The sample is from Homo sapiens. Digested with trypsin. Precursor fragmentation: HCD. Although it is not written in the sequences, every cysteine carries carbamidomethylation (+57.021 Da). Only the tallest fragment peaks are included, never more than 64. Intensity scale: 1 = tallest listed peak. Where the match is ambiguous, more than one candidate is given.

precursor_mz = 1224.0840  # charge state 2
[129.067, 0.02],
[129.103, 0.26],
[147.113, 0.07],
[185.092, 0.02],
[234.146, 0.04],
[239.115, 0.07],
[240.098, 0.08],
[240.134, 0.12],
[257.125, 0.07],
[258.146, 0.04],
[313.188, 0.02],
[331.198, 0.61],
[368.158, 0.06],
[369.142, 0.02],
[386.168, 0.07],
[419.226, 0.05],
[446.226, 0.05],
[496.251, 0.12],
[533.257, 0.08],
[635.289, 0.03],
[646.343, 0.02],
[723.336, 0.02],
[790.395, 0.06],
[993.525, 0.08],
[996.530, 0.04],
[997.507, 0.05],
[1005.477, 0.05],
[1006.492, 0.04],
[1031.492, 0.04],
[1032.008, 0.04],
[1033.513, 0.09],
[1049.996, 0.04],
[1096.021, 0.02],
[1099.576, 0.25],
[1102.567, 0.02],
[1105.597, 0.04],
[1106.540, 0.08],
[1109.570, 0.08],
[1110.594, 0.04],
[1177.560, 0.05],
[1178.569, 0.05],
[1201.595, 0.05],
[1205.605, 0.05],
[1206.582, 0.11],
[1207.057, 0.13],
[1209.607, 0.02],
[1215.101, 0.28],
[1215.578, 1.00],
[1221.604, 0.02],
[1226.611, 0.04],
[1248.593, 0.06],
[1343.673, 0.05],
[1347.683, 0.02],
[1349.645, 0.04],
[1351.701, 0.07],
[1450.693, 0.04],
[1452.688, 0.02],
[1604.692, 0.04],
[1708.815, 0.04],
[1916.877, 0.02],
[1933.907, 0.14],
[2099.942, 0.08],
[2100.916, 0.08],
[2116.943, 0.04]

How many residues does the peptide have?
Length: 24 residues.

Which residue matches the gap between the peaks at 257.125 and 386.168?
The residue mass of glutamate (E) is 129.043, which matches the gap of 129.043.

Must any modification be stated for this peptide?
No modifications to list.

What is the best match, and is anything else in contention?
QQEKPEGAETTAATTNGSLSDPSK
Estimated probability: 99%

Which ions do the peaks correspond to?
129.067 internal-GA, 129.103 y1-H2O, 147.113 y1, 185.092 internal-PS, 234.146 y2, 239.115 b2-H2O, 240.098 b2-NH3, 240.134 internal-EK-H2O, 257.125 b2, 258.146 internal-EK, 313.188 y3-H2O, 331.198 y3, 368.158 b3-H2O, 369.142 b3-NH3, 386.168 b3, 446.226 y4, 496.251 b4-H2O, 533.257 y5, 646.343 y6, 723.336 b6-NH3, 790.395 y8, 1005.477 y10, 1031.492 y21²⁺, 1049.996 b21-H2O²⁺, 1096.021 y22²⁺, 1106.540 y11, 1177.560 y12, 1178.569 y12 isotope, 1215.578 prec-NH3²⁺, 1248.593 y13, 1349.645 y14, 1450.693 y15, 1916.877 y20-NH3, 1933.907 y20, 2099.942 b21-NH3, 2116.943 b21

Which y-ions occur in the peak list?
y1, y2, y3, y4, y5, y6, y8, y10, y11, y12, y13, y14, y15, y20, y21 and y22.